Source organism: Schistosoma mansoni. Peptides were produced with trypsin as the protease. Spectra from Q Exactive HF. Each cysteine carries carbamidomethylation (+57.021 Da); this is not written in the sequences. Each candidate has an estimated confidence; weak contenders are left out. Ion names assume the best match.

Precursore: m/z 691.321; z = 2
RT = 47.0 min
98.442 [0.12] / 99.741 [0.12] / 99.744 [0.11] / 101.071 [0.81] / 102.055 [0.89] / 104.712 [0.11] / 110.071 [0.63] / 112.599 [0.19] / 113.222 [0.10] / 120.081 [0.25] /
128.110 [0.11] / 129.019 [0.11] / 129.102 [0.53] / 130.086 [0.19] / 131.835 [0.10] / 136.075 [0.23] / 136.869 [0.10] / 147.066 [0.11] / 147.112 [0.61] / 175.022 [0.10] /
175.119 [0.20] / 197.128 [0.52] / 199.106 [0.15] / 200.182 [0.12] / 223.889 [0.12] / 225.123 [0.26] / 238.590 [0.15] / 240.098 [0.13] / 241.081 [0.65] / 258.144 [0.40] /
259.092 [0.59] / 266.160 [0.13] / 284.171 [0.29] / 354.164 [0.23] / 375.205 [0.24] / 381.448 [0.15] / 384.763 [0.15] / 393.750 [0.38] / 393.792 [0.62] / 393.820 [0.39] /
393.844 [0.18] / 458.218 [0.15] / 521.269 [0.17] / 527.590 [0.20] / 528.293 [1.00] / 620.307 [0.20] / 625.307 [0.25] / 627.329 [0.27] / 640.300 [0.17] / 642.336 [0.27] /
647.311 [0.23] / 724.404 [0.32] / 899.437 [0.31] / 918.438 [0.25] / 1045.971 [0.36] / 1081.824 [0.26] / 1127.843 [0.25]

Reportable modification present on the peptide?
Yes. Modification list: cyclisation to pyroglutamate on the N-terminus.

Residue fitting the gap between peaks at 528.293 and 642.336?
Here the gap is 114.043, a match for asparagine (N) with its residue mass of 114.043.

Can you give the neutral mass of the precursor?
1380.627 Da, the result of (m/z minus 1.00728) times 2.

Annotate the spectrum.
528.293: y4 | 102.055: imm(E) | 101.071: imm(Q) | 110.071: imm(H) | 147.112: y1 | 129.102: y1-H2O | 197.128: a2 | 899.437: y7 | 284.171: y2 | 642.336: y5 | 225.123: b2 | 120.081: imm(F) | 625.307: y5-NH3 | 354.164: b3 | 130.086: y1-NH3 | 266.160: y2-H2O

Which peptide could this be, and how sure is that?
[Gln->pyro-Glu]-QLEEEQNPFHK, probability 0.99

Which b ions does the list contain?
b2 and b3.

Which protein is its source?
MEG-4 (10.3) family (C4QKE8), residues 62 to 72.

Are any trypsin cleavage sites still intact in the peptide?
Missed cleavages: none.

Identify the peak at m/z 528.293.
The annotation at m/z 528.293 is y4, which stands for the last 4 residues (PFHK), charge 1+.